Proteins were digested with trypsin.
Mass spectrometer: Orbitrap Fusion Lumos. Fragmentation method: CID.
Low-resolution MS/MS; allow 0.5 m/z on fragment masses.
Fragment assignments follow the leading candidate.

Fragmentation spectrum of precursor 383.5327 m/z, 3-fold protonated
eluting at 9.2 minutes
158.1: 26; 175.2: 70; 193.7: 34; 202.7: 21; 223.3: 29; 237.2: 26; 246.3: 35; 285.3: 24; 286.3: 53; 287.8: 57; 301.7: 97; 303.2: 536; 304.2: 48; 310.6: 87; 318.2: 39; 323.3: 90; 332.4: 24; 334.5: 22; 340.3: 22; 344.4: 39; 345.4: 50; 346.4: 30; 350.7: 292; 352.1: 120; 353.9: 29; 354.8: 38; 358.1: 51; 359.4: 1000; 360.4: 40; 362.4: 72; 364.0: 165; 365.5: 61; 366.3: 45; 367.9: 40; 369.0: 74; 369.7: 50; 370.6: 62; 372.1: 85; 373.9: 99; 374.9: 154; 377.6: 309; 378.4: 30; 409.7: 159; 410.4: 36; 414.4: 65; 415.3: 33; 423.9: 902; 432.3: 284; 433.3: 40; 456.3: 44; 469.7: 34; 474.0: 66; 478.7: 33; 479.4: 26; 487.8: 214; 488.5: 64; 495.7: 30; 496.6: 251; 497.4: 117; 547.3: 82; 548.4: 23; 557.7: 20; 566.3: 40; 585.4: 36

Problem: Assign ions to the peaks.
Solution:
175.2,y1
303.2,y2
432.3,y3
547.3,y4
301.7,b3²⁺
359.4,b4²⁺
423.9,b5²⁺
487.8,b6²⁺
377.6,precursor-H2O³⁺
433.3,y3 isotope
548.4,y4 isotope

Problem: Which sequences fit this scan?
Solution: (tmt)-RSEDEQR - 99%